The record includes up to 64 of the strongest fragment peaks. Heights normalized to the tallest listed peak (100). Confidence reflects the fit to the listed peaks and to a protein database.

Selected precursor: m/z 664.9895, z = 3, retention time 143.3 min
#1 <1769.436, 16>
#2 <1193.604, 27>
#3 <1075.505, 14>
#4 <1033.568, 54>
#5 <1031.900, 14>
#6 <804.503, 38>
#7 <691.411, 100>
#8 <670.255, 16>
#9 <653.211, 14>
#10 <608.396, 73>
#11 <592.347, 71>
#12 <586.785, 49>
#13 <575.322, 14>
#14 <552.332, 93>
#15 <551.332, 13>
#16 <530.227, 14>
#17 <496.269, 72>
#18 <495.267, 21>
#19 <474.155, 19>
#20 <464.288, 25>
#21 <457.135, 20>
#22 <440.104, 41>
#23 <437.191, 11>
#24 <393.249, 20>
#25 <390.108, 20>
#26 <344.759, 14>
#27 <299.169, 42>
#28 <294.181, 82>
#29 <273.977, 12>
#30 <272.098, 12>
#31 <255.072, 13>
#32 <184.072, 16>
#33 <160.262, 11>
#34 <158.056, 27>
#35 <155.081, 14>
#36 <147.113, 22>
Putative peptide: (+43.01)-NNSDVNLC(+57.02)NDLVQAVFK
P(correct): 0.80
Peaks accounted for:
m/z 147.113: y1
m/z 158.056: b1
m/z 255.072: b2-NH3
m/z 272.098: b2
m/z 294.181: y2
m/z 299.169: int. VQA
m/z 390.108: int. C(+57.02)ND
m/z 393.249: y3
m/z 457.135: b4-NH3
m/z 464.288: y4
m/z 474.155: b4
m/z 575.322: y5-NH3
m/z 592.347: y5
m/z 691.411: y6
m/z 804.503: y7
m/z 1033.568: y9
m/z 1193.604: y10

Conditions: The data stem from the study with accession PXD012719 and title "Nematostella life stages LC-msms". Organism of origin: Nematostella vectensis. Protease for the digest: trypsin. Instrument: Q Exactive; fragmentation: HCD.